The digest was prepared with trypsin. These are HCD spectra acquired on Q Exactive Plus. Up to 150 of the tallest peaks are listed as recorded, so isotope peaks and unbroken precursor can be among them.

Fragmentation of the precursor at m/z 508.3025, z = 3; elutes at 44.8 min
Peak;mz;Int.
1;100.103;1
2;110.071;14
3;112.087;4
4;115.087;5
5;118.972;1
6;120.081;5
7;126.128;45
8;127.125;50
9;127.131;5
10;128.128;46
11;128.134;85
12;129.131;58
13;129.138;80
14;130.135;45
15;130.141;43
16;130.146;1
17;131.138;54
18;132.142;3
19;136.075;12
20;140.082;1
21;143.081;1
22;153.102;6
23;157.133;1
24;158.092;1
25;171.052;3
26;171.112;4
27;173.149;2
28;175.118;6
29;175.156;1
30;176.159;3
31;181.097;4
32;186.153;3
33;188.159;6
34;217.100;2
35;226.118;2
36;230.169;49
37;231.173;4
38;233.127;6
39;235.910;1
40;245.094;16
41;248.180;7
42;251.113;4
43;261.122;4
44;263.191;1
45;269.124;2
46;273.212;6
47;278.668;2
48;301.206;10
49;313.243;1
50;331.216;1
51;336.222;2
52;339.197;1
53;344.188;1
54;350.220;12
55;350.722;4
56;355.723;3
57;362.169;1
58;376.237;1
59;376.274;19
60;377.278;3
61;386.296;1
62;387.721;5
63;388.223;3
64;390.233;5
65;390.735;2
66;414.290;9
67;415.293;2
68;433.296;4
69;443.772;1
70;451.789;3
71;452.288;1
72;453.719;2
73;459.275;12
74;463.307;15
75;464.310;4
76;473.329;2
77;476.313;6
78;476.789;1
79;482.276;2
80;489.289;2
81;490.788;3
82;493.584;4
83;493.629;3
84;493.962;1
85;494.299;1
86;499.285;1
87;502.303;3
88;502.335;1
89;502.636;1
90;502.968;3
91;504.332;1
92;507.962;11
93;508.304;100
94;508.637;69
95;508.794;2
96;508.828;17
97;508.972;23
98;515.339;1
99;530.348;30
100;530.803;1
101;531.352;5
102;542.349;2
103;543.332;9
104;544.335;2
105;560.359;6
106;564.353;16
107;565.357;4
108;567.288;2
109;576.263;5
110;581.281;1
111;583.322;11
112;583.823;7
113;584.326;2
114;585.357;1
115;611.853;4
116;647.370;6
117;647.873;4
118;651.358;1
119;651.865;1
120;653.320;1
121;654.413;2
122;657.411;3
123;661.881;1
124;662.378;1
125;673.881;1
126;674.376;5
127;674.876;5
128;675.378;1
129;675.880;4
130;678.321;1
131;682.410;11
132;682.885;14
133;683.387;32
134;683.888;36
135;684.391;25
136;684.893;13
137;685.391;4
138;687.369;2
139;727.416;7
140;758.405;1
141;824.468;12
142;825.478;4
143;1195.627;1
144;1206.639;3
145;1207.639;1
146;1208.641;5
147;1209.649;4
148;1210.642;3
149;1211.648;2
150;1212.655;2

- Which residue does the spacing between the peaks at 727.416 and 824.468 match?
  Difference 97.052, in line with proline (P) (residue mass 97.053).

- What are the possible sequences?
  (+229.16)-ALERPYTSK(+229.16) (secure, 99%)

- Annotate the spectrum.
    508.304 precursor+++
  128.134 tag reporter
  129.138 tag reporter
  508.637 precursor+++ isotope
  129.131 tag reporter
  131.138 tag reporter
  127.125 tag reporter
  230.169 intact tag
  128.128 tag reporter
  130.135 tag reporter
  126.128 tag reporter
  130.141 tag reporter
  508.972 precursor+++ 2nd isotope
  376.274 y1
  564.353 y3
  463.307 y2
  350.220 b4++
  136.075 immonium Y
  824.468 y5
  682.410 b4-NH3
  301.206 b1
  543.332 b3
  414.290 b2
  727.416 y4
  273.212 a1
  390.233 b5-NH3++
  127.131 tag reporter
  231.173 intact tag isotope
  350.722 b4++ isotope
  825.478 y5 isotope
  112.087 immonium R-NH3
  464.310 y2 isotope
  611.853 y8++
  565.357 y3 isotope
  490.788 y6++
  502.303 precursor-H2O+++
  377.278 y1 isotope
  132.142 tag reporter isotope
  544.335 b3 isotope
  415.293 b2 isotope
  390.735 b5-NH3++ isotope
  482.276 y6-NH3++
  130.146 tag reporter
  386.296 a2
  515.339 a3
  502.636 precursor-H2O+++ isotope
  362.169 int. PYT
  530.803 b7++

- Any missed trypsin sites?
  There are none.

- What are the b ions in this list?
  b1, b2, b3, b4 and b7.

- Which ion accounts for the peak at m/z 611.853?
  m/z 611.853: y8++, the last 8 residues (LERPYTSK), charge 2+.

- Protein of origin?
  N-acetylneuraminate-9-phosphate synthase (Nans, Q99J77), residues 66 to 74.